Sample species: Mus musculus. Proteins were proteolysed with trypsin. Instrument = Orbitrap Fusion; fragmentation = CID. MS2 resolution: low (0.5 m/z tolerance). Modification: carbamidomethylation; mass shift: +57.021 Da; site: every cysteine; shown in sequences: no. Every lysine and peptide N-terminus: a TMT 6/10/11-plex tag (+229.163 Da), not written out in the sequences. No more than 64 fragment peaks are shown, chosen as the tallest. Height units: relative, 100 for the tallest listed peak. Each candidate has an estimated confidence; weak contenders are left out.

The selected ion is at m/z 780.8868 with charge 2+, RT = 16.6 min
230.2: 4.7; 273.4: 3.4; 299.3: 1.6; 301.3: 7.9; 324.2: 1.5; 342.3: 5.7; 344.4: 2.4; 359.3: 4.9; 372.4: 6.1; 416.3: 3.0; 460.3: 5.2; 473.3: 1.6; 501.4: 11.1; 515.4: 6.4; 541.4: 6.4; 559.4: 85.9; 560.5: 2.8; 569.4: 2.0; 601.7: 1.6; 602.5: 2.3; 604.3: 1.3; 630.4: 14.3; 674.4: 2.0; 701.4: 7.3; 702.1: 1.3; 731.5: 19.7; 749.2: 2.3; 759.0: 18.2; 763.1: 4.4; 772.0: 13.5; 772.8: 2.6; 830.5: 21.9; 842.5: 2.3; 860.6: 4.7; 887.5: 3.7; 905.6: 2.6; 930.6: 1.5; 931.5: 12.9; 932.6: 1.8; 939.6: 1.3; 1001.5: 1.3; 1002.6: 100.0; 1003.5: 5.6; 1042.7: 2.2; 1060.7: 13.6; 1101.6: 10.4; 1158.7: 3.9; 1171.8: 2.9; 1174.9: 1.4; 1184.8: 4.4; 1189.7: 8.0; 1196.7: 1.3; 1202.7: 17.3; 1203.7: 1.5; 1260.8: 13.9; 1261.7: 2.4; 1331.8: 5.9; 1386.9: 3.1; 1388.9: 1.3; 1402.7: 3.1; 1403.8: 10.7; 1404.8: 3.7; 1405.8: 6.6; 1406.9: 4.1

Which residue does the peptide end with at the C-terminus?
The residue is arginine (R).

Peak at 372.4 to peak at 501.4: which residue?
Peak-to-peak difference 129.0; matches glutamate (E), residue mass 129.0.

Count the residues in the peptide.
Peptide length = 13 residues.

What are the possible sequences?
* AAEEAEGDVTPSR, 99%

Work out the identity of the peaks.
[(359.3, "y3"), (460.3, "y4"), (559.4, "y5"), (731.5, "y7"), (860.6, "y8"), (931.5, "y9"), (1060.7, "y10"), (1189.7, "y11"), (1260.8, "y12"), (301.3, "b1"), (372.4, "b2"), (501.4, "b3"), (630.4, "b4"), (701.4, "b5"), (830.5, "b6"), (887.5, "b7"), (1002.6, "b8"), (1101.6, "b9"), (1202.7, "b10"), (342.3, "y3-NH3"), (541.4, "y5-H2O"), (842.5, "y8-H2O"), (1042.7, "y10-H2O"), (1184.8, "b10-H2O"), (273.4, "a1"), (344.4, "a2"), (602.5, "a4"), (772.0, "prec-H2O++"), (560.5, "y5 M+1"), (932.6, "y9 M+1"), (1003.5, "b8 M+1"), (1203.7, "b10 M+1"), (1261.7, "y12 M+1")]